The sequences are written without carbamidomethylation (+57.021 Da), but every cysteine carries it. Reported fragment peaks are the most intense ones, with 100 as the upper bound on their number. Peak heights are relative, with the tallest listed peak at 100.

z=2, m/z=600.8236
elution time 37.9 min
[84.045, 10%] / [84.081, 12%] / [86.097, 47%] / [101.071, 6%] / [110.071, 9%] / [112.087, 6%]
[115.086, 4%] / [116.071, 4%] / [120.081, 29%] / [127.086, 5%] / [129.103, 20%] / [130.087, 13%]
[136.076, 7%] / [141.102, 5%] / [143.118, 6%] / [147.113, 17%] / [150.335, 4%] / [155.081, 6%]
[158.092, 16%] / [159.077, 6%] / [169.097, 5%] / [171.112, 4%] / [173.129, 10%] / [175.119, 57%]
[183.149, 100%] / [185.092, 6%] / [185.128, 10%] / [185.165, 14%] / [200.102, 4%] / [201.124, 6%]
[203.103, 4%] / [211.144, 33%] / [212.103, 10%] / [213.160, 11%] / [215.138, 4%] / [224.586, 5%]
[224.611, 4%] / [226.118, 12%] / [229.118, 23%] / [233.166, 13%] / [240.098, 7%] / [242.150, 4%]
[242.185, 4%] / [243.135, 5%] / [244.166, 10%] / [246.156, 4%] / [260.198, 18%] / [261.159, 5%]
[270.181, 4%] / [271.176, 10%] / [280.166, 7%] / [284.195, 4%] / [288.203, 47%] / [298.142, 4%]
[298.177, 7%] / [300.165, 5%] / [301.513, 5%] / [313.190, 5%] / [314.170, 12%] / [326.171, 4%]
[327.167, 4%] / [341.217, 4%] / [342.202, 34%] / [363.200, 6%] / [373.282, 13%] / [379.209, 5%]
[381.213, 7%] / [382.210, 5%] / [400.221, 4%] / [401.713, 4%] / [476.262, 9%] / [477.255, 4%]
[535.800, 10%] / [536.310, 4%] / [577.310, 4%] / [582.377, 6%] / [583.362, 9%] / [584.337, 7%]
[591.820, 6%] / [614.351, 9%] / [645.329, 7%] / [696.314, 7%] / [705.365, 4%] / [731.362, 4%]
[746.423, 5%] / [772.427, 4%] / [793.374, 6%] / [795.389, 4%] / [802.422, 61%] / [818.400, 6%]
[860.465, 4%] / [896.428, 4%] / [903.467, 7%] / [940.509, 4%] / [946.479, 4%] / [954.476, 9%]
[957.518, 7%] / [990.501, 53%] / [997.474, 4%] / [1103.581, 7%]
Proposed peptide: PISTPQTPFGR, firm
Modified residues: none; Formula: C54H85N15O16; Precursor mass error: +2.3 ppm; Backbone bonds with an ion: 9 of 10; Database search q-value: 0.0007; Species: Streptomyces peucetius
Annotation: 84.045: Q-NH3 immonium, 86.097: L/I immonium, 101.071: Q immonium, 112.087: R-NH3 immonium, 120.081: F immonium, 158.092: y1-NH3, 173.129: IS-CO internal, 175.119: y1, 183.149: a2, 201.124: IS internal, 211.144: b2, 226.118: PQ internal, 270.181: a3, 280.166: b3-H2O, 298.177: b3, 327.167: TPQ internal, 379.209: y3, 381.213: b4-H2O, 401.713: y7^2, 476.262: y4, 577.310: y5, 591.820: prec-H2O^2, 705.365: y6, 802.422: y7, 903.467: y8, 990.501: y9, 1103.581: y10

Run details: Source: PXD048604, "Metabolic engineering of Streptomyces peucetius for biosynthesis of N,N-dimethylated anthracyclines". Species: Streptomyces peucetius subsp. caesius. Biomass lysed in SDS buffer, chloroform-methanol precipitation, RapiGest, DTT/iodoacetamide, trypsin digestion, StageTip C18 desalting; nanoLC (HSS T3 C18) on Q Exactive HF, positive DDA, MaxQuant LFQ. Digestion: trypsin. For these measurements the instrument was Q Exactive HF and fragmentation was done by HCD.